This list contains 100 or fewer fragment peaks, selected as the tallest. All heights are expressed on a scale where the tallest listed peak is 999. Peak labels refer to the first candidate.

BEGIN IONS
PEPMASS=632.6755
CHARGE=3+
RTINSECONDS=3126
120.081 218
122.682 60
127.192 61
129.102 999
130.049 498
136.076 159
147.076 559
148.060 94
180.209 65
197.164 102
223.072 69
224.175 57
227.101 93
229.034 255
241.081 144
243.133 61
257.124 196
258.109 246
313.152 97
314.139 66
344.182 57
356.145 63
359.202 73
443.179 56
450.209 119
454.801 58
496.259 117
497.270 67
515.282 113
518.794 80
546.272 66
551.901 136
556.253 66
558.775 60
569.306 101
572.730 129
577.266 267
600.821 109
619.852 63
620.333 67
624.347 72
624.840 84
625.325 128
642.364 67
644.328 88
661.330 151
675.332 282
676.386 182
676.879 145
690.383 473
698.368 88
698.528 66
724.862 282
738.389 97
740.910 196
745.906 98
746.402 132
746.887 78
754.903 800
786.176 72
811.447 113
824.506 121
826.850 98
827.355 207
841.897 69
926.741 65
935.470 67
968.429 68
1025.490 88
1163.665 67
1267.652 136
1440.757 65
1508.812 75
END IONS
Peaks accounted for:
| m/z | ion |
|---|---|
| 130.049 | y1-17 |
| 147.076 | y1 |
| 224.175 | b2-18 |
| 257.124 | y2-18 |
| 258.109 | y2-17 |
| 344.182 | int(TEL) |
| 443.179 | int(PDTE) |
| 518.794 | b9^2 |
| 624.840 | b11-18^2 |
| 625.325 | b11-17^2 |
| 690.383 | b12^2 |
| 745.906 | b13-18^2 |
| 746.402 | b13-18^2 13C |
| 754.903 | b13^2 |
| 811.447 | b14^2 |
| 824.506 | b7 |
| 1508.812 | b13 |
Hits:
  KLLGRQQPDTELEIQQ	0.90
PTMs: none | Molecular formula: C81H138N24O28 | Monoisotopic mass: 1895.0112 Da | Intensity explained: 35% | Source protein: Isoleucine--tRNA ligase, mitochondrial (IARS2, Q9NSE4) | Species: Homo sapiens | Observed mass: 1895.005 Da

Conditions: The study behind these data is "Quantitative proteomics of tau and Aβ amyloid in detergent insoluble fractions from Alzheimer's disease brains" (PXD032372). Origin (species): Homo sapiens. Recorded for this sample: material: frontal cortex; clinical group: Alzheimer's disease. Peptides were generated by digestion with Lys-N. Spectra from Orbitrap Eclipse, fragmentation method HCD.